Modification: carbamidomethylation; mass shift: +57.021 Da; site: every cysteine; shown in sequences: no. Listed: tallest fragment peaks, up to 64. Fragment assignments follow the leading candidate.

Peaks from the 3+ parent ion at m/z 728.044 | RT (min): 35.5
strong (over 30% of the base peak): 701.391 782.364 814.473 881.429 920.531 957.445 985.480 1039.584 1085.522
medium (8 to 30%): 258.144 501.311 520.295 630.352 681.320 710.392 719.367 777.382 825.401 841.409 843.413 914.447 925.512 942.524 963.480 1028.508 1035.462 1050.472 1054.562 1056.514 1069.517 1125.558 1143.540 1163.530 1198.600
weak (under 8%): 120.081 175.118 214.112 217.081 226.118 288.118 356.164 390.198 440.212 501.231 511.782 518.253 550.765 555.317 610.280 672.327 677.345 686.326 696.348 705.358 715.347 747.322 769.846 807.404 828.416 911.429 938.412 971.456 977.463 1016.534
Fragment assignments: y1+ at 175.118; y4+ at 501.311; y9-NH3++ at 511.782; y9++ at 520.295; y5+ at 630.352; b6+ at 686.326; y6+ at 701.391; y7+ at 814.473; b8-NH3+ at 825.401; b16++ at 841.409; y8-NH3+ at 925.512; y8+ at 942.524; b9+ at 957.445; y9+ at 1039.584; b10+ at 1056.514; b11+ at 1143.540
Candidates: {"KIAEEN[+0.9840]GVDVSPQIAELVNR": "strong"}
Mods: deamidation on N6
Monoisotopic mass: 2181.1277 Da
Share of listed intensity explained: 36%
Neutral mass: 2181.110 Da

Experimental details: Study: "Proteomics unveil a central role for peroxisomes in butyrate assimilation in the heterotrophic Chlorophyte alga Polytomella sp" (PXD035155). Species of origin: Polytomella sp. SAG 198.80. Recorded for this sample: strain: SAG 198.80; material: cells; medium: HBP medium with butyrate (1 gC/L); time: exponential growth phase. The protein sample was treated with trypsin for digestion. Acquisition was done on Q Exactive HF.